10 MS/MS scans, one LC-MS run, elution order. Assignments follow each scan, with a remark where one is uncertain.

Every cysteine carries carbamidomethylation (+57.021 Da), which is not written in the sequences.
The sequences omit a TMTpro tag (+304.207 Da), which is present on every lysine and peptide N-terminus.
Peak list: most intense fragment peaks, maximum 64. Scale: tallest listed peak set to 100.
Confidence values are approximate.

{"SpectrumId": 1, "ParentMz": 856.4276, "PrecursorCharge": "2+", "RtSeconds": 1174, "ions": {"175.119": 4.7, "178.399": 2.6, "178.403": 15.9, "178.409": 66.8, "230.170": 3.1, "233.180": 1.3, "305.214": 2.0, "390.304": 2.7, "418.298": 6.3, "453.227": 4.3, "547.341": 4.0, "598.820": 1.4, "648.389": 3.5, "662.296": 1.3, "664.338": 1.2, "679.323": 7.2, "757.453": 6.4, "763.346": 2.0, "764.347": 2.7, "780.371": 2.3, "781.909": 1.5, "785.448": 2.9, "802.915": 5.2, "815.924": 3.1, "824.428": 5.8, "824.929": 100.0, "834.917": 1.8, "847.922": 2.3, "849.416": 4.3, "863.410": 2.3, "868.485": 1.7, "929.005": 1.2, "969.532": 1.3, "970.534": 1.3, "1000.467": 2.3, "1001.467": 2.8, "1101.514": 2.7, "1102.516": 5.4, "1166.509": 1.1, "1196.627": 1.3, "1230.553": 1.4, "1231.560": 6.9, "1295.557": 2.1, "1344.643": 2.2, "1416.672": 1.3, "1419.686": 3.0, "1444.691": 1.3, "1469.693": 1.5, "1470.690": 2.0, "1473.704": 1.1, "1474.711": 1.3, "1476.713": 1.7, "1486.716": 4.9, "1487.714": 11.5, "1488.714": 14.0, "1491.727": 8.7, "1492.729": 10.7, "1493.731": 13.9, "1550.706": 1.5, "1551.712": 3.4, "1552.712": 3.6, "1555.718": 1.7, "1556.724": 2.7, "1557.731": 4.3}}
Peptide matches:
  LETHM(+15.99)TPEMFR [0.90]
Backbone bonds with an ion: 8 of 10
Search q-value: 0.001
Fragment ions: 175.119 is y1; 453.227 is y3; 679.323 is y5; 780.371 is y6; 418.298 is b1; 547.341 is b2; 648.389 is b3; 785.448 is b4; 662.296 is y5-NH3; 763.346 is y6-NH3; 863.410 is y7-CH4SO; 1000.467 is y8-CH4SO; 1101.514 is y9-CH4SO; 1230.553 is y10-CH4SO; 868.485 is b5-CH4SO; 969.532 is b6-CH4SO; 390.304 is a1; 757.453 is a4; 824.428 is precursor-CH4SO++; 305.214 is whole tag; 970.534 is b6-CH4SO isotope; 1001.467 is y8-CH4SO isotope

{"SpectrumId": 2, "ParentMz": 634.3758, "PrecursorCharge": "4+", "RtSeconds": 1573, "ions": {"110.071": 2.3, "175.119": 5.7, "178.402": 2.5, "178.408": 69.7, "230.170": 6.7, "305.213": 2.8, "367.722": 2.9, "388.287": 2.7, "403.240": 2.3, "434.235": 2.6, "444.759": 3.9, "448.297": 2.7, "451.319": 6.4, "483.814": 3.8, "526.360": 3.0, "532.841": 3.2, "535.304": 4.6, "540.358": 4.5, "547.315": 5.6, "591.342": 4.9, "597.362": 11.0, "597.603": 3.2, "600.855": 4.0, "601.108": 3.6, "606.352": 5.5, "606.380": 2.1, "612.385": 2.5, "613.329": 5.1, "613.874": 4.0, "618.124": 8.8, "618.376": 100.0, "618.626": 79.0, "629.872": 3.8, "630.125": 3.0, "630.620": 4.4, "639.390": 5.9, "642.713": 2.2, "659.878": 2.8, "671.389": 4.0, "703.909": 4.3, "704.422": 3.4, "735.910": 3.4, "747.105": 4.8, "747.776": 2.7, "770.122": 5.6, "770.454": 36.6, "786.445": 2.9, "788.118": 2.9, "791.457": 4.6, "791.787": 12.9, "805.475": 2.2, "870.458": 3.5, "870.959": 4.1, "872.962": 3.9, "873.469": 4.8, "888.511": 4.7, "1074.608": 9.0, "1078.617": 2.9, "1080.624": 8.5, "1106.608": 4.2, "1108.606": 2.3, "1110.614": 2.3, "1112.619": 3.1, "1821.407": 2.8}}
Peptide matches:
  GTKALM(+15.99)DEVVKATSR [0.90]
Backbone bonds with an ion: 8 of 14
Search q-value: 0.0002
Fragment ions: 175.119 is y1; 434.235 is y4; 532.841 is y7++; 597.362 is y8++; 448.297 is b3++; 483.814 is b4++; 540.358 is b5++; 613.874 is b6++; 671.389 is b7++; 735.910 is b8++; 1078.617 is y14-NH3++; 618.376 is precursor-CH4SO++++; 629.872 is precursor-H2O++++; 630.125 is precursor-NH3++++; 305.213 is whole tag; 618.626 is precursor-CH4SO++++ isotope

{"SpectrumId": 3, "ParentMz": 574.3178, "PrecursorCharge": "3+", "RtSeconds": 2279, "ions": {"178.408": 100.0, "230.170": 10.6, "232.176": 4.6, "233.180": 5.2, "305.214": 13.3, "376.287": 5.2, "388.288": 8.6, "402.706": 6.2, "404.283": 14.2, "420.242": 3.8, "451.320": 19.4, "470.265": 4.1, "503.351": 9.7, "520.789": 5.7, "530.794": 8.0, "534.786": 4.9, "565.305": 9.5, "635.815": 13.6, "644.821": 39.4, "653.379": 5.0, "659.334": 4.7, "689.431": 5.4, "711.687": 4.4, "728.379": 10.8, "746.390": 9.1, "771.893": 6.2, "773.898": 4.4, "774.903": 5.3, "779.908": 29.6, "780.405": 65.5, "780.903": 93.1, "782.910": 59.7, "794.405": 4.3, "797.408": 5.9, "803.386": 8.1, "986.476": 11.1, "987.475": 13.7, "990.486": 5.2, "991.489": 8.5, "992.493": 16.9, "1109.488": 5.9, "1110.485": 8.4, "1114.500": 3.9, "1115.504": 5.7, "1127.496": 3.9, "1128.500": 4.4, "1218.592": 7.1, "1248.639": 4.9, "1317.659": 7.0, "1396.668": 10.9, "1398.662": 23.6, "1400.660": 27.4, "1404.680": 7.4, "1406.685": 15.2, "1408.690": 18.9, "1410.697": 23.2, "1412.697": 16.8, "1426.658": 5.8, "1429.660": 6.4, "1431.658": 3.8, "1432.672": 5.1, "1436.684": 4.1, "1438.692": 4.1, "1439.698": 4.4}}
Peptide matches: none found

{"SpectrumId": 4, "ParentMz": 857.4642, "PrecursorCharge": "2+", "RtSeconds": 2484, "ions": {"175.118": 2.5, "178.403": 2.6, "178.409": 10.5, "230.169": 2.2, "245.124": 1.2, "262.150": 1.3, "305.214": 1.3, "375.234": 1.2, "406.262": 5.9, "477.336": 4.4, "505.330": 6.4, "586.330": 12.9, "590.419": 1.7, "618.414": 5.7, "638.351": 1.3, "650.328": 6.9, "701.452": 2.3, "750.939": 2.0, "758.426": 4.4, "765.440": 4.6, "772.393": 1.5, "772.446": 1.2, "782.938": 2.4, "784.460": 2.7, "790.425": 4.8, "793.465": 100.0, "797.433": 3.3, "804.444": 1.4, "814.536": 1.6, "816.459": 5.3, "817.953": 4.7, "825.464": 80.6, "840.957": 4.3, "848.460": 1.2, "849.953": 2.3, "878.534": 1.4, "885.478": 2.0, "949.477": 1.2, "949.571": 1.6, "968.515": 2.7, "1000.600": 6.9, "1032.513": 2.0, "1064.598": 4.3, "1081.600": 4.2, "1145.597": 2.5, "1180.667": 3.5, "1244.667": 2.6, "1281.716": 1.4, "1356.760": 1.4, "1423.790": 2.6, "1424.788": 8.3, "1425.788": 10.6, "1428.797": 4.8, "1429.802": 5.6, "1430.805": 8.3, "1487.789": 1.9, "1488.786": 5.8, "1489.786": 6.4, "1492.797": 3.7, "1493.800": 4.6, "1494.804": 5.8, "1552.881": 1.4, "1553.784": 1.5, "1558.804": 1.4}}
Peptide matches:
  TVLM(+15.99)LADQM(+15.99)ISR [0.90]
Backbone bonds with an ion: 10 of 11
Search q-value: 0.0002
Fragment ions: 175.118 is y1; 262.150 is y2; 375.234 is y3; 650.328 is y5; 949.477 is y8; 406.262 is b1; 505.330 is b2; 618.414 is b3; 878.534 is b5; 949.571 is b6; 1064.598 is b7; 245.124 is y2-NH3; 586.330 is y5-CH4SO; 772.393 is y7-CH4SO; 885.478 is y8-CH4SO; 1032.513 is y9-CH4SO; 1145.597 is y10-CH4SO; 1244.667 is y11-CH4SO; 701.452 is b4-CH4SO; 814.536 is b5-CH4SO; 1000.600 is b7-CH4SO; 477.336 is a2; 590.419 is a3; 825.464 is precursor-CH4SO++; 848.460 is precursor-H2O++; 305.214 is whole tag

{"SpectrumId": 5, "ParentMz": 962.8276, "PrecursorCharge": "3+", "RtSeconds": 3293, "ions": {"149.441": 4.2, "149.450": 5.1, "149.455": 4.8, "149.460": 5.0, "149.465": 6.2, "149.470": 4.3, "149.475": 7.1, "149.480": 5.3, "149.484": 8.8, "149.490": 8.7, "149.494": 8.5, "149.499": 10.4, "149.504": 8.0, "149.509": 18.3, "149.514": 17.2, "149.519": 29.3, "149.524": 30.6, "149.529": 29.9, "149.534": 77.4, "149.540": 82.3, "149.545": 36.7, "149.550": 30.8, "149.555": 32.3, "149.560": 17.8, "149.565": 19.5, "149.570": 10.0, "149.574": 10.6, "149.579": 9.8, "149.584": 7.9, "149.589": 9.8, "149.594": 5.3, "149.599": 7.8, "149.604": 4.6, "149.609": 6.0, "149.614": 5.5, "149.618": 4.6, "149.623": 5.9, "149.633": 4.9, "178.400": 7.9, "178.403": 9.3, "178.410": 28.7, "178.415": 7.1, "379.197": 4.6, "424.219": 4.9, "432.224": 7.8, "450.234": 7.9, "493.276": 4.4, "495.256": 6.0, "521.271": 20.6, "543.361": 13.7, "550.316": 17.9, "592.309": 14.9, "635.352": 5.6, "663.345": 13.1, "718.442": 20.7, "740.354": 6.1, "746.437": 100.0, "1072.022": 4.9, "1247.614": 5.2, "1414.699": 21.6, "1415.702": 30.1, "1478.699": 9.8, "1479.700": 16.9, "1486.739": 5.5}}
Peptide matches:
  SGTPVPPPSAAAAPASGEM(+15.99)TMDALLAR [0.30]
  SGTPVPPPSAAAAPASGEMTM(+15.99)DALLAR [0.25]
Too few site-determining ions to place the modification firmly.
Fragment ions for the first candidate: 543.361 is y5; 1478.699 is y14; 550.316 is b3; 746.437 is b5; 1414.699 is y14-CH4SO; 718.442 is a5; 1415.702 is y14-CH4SO isotope; 1479.700 is y14 isotope

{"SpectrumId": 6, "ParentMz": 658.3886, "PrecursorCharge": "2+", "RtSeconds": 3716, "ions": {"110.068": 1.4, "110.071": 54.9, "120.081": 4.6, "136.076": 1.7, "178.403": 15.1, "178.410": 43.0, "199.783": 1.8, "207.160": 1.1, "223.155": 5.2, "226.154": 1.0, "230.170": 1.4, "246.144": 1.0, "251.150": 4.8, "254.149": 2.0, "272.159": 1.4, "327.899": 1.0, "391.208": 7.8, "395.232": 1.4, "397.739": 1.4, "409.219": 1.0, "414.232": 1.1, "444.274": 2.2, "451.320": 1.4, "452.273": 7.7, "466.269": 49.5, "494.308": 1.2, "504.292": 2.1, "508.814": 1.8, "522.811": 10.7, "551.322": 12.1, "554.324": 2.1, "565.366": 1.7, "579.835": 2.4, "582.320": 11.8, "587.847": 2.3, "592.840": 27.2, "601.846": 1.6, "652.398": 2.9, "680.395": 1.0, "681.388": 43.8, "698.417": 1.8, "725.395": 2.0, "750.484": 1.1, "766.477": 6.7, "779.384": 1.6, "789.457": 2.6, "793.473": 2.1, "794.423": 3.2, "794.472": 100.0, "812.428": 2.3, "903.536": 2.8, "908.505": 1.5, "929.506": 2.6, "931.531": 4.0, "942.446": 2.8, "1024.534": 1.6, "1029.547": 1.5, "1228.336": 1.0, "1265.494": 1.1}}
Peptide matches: no peptide assigned

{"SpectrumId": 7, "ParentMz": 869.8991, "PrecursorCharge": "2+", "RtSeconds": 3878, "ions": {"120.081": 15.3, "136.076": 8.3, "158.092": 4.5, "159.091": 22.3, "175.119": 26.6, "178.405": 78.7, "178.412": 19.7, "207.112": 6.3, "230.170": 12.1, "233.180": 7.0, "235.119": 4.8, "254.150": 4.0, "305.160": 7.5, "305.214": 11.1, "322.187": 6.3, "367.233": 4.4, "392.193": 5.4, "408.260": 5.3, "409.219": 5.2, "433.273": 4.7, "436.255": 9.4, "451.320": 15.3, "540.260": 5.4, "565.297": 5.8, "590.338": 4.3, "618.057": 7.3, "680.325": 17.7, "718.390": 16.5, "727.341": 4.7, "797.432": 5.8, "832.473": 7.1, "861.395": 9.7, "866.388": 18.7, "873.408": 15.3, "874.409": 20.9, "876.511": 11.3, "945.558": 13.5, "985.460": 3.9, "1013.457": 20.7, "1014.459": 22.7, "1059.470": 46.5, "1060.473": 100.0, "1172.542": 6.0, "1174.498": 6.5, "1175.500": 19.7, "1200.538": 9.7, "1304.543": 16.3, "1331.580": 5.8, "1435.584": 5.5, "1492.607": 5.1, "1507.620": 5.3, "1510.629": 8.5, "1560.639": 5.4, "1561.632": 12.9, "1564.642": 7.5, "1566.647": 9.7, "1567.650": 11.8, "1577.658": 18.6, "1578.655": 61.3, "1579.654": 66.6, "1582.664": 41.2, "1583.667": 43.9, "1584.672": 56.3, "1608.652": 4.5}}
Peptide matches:
  MEDGEFWMSFR [0.99]
Backbone bonds with an ion: 9 of 10
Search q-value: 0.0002
Fragment ions: 175.119 is y1; 322.187 is y2; 409.219 is y3; 540.260 is y4; 873.408 is y6; 1059.470 is y8; 1174.498 is y9; 436.255 is b1; 565.297 is b2; 680.325 is b3; 866.388 is b5; 1013.457 is b6; 158.092 is y1-NH3; 305.160 is y2-NH3; 392.193 is y3-NH3; 408.260 is a1; 985.460 is a6; 120.081 is imm(F); 159.091 is imm(W); 305.214 is whole tag; 1014.459 is b6 isotope

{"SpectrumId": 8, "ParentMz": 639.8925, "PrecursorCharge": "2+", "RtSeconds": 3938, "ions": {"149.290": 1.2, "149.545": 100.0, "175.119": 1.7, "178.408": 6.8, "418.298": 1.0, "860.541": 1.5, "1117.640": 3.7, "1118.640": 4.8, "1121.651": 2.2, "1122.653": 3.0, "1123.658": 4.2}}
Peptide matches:
  LLVTELMR [0.90]
Backbone bonds with an ion: 3 of 7
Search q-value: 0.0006
Fragment ions: 175.119 is y1; 418.298 is b1; 860.541 is b5

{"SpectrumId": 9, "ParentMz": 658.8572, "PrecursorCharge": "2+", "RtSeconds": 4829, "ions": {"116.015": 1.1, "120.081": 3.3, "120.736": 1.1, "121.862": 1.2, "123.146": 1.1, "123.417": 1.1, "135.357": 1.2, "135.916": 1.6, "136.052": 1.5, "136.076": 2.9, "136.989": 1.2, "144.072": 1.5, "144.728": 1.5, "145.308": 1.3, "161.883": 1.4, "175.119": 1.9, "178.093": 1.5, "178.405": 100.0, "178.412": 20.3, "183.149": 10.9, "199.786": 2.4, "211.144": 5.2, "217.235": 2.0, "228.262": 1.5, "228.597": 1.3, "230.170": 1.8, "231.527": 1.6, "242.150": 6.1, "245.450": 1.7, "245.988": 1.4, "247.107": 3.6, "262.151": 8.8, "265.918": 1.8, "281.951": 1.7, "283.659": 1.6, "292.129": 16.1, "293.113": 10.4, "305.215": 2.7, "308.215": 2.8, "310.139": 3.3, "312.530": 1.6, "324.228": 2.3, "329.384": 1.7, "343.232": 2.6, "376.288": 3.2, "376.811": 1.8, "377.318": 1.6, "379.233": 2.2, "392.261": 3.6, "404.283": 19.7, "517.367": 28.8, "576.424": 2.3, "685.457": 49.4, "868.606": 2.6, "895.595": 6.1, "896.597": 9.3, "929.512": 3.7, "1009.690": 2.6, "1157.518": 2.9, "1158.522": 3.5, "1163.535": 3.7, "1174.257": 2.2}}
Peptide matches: unidentified

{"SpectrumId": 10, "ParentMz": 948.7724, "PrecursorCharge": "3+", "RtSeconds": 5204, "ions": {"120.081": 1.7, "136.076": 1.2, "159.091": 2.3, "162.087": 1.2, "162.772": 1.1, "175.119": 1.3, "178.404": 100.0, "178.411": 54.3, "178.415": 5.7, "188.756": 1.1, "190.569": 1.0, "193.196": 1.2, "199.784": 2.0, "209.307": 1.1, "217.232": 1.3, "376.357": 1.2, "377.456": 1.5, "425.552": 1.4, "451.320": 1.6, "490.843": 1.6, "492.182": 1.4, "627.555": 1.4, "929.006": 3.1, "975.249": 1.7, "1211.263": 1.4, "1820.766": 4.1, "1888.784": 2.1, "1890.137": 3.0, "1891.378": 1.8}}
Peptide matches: unidentified

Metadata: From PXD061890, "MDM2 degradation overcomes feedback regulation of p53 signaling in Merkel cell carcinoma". Source species: Homo sapiens. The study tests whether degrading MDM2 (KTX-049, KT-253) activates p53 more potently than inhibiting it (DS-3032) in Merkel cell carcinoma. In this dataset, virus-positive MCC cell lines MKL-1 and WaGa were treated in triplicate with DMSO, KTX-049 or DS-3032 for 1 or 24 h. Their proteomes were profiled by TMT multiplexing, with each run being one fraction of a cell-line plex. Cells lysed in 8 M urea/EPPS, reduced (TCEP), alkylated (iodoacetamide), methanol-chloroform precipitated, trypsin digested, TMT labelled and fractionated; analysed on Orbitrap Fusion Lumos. Protein cleavage by trypsin. Instrument: Orbitrap Fusion Lumos (fragmentation by HCD).